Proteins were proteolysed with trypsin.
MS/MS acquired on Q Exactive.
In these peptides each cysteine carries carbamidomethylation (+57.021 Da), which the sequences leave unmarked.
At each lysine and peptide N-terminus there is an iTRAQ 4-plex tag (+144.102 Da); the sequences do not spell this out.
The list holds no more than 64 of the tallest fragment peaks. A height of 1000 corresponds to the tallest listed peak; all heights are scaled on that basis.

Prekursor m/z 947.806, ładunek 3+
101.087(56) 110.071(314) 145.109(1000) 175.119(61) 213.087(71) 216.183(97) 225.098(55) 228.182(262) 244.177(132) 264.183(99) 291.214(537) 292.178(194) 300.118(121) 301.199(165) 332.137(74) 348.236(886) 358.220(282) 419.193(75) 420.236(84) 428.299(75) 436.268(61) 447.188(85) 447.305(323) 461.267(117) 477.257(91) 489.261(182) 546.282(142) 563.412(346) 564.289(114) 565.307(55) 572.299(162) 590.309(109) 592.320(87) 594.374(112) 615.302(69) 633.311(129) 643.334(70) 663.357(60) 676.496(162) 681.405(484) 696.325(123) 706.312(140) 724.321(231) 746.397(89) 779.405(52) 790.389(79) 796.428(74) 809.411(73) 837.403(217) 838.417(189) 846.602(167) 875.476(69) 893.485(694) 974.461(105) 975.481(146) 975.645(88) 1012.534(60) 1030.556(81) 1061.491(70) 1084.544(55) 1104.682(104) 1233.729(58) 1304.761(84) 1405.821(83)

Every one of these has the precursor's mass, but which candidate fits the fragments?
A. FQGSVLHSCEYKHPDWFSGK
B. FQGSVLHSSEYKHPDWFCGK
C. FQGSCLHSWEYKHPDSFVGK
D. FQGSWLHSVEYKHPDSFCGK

C, peptide FQGSCLHSWEYKHPDSFVGK. The number of matched b and y ions is 7 for A, 7 for B, 15 for C and 6 for D.

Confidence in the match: very strong
Ions assigned: [(291.214, "y1"), (348.236, "y2"), (447.305, "y3"), (594.374, "y4"), (681.405, "y5"), (796.428, "y6"), (893.485, "y7"), (292.178, "b1"), (420.236, "b2"), (477.257, "b3"), (564.289, "b4"), (724.321, "b5"), (837.403, "b6"), (974.461, "b7"), (1061.491, "b8"), (779.405, "y6-NH3"), (875.476, "y7-H2O"), (1012.534, "y8-H2O"), (546.282, "b4-H2O"), (706.312, "b5-H2O"), (264.183, "a1"), (696.325, "a5"), (809.411, "a6"), (213.087, "internal-PD"), (225.098, "internal-HS"), (300.118, "internal-PDS"), (436.268, "internal-YK"), (447.188, "internal-PDSF"), (565.307, "internal-EYK"), (110.071, "immonium H"), (145.109, "tag ion")]